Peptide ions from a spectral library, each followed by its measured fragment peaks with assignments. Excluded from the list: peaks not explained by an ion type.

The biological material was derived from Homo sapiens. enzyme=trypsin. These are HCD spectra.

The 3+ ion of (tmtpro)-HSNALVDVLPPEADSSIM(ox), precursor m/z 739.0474
166.053	43	y1+
195.112	8	int PP
199.107	5	int PE-CO
227.102	10	int PE
279.136	9	y2+
298.139	6	int PEA
305.213	12	whole tag
313.171	14	b3-H2O++
322.177	34	b3++
324.155	13	int PPE
357.696	70	b4++
395.191	6	int PPEA
413.165	10	int PEAD
414.237	31	b5++
442.271	12	b1+
463.771	12	b6++
510.217	24	int PPEAD
512.770	7	b7-NH3++
521.284	100	b7++
570.819	14	b8++
597.250	7	int PPEADS
643.345	7	b3+
686.384	6	a4+
714.382	15	b4+
827.466	13	b5+
898.412	12	y9-CH4SO+
962.409	18	y9+
1041.562	19	b7+
1140.630	11	b8+
1253.712	16	b9+
Chance of being right: 99%

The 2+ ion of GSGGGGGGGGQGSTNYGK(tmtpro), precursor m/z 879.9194
172.071	9	int GGG
184.071	11	b3-H2O+
186.087	8	int GQ
229.093	10	int GGGG
241.093	15	b4-H2O+
243.108	5	int GGQ
298.114	11	b5-H2O+
300.130	7	int GGGQ
305.213	5	whole tag
355.135	12	b6-H2O+
412.157	13	b7-H2O+
451.319	25	y1+
469.177	12	b8-H2O+
508.340	100	y2+
526.199	11	b9-H2O+
583.220	9	b10-H2O+
671.403	57	y3+
711.277	11	b11-H2O+
729.288	6	b11+
768.300	5	b12-H2O+
768.419	4	y4-NH3+
785.445	36	y4+
870.914	6	precursor-H2O++
886.492	36	y5+
973.524	22	y6+
1013.520	5	y7-NH3+
1030.545	57	y7+
1141.580	6	y8-NH3+
1158.603	8	y8+
1215.626	11	y9+
1272.645	9	y10+
1329.668	7	y11+
Chance of being right: 99%

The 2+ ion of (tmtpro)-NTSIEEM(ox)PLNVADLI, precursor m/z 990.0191
171.112	5	int VA
183.149	34	int PL-CO
186.123	16	int NV-CO
201.123	8	int SI
211.144	19	int PL
214.118	14	int NV
243.133	10	int IE
245.185	6	y2+
259.092	11	int EE
277.084	7	int EM(ox)
286.139	8	int VAD
305.213	9	whole tag
325.186	43	int PLN
388.116	10	int EEM(ox)-H2O
400.181	9	int NVAD
406.126	9	int EEM(ox)
419.256	12	b1+
424.254	16	int PLNV
520.303	14	b2+
589.324	14	b3-H2O+
607.335	42	b3+
610.317	17	int PLNVAD
692.424	13	a4+
702.408	10	b4-H2O+
720.418	56	b4+
849.461	52	b5+
950.508	8	a6+
960.492	6	b6-H2O+
978.503	71	b6+
1061.539	30	b7-CH4SO+
1107.527	10	b7-H2O+
1125.537	100	b7+
1335.673	11	b9+
Chance of being right: 99%

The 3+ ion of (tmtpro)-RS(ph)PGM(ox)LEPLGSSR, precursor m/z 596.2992
158.092	15	y1-NH3+
175.118	33	y1+
231.161	12	b1++
245.124	12	y2-NH3+
262.150	6	y2+
265.671	34	b2-H3PO4++
268.164	7	int PLG
305.213	7	whole tag
314.660	36	b2++
389.177	8	y4-NH3+
391.697	9	b4++
406.203	16	y4+
465.215	9	b5++
519.286	12	y5+
530.335	19	b2-H3PO4+
563.639	22	precursor-H3PO4+++
563.973	32	precursor-H3PO4+++ isotope
574.965	48	precursor-CH4SO+++
575.299	56	precursor-CH4SO+++ isotope
586.276	9	b7++
590.294	8	precursor-H2O+++
598.328	8	y6-H2O+
599.310	10	y6-NH3+
616.339	100	y6+
727.369	10	y7-H2O+
745.377	18	y7+
858.464	25	y8+
941.502	8	y9-CH4SO+
998.525	6	y10-CH4SO+
1095.574	46	y11-CH4SO+
1159.573	10	y11+
1160.576	10	y11+ isotope
Chance of being right: 99%